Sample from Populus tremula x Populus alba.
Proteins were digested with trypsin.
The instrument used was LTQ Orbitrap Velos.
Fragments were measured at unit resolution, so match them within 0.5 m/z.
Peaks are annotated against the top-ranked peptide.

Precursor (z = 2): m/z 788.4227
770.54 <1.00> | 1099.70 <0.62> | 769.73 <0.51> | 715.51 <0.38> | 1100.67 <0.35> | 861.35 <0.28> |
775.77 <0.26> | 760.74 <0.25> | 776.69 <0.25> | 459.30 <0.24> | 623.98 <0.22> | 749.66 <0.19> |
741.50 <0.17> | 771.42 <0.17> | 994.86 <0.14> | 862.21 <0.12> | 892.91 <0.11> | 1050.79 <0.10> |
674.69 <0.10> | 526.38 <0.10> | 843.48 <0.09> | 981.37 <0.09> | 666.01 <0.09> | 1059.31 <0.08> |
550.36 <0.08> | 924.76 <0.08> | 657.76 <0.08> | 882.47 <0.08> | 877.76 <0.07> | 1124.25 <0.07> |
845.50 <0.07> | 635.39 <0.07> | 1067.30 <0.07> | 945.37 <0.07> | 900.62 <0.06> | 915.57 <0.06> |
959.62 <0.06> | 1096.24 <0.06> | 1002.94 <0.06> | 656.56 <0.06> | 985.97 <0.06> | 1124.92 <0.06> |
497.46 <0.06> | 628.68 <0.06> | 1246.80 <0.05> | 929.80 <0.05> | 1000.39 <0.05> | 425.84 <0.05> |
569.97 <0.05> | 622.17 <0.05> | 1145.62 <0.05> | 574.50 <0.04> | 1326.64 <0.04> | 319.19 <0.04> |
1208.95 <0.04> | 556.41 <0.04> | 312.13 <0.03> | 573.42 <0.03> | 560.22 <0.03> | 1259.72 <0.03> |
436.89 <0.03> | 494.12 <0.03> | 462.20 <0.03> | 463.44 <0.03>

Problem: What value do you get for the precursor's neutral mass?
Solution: In daltons, 1574.831, from (m/z − 1.00728) × 2.

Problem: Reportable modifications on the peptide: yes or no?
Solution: Negative.

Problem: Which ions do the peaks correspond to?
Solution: 319.19 y3; 715.51 y7; 915.57 y9; 1099.70 y11; 550.36 y11(2+); 1246.80 y12; 623.98 y12(2+); 674.69 y13(2+); 574.50 b5; 861.35 b8; 312.13 b3-H2O; 459.30 b4-H2O; 556.41 b5-H2O; 843.48 b8-H2O; 1326.64 b13-H2O; 862.21 b8 M+1; 1100.67 y11 M+1

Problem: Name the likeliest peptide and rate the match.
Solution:
1) DLTFPSSIPVSLSGR, probability 0.99

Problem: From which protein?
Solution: Uncharacterized protein (POPTR_004G209700v4, A0ACC0T6R0, Populus trichocarpa), residues 907 to 921; it is shared, with other genes numbering 2.

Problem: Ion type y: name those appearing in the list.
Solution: y3, y7, y9, y11, y12 and y13.

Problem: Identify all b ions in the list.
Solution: b5 and b8.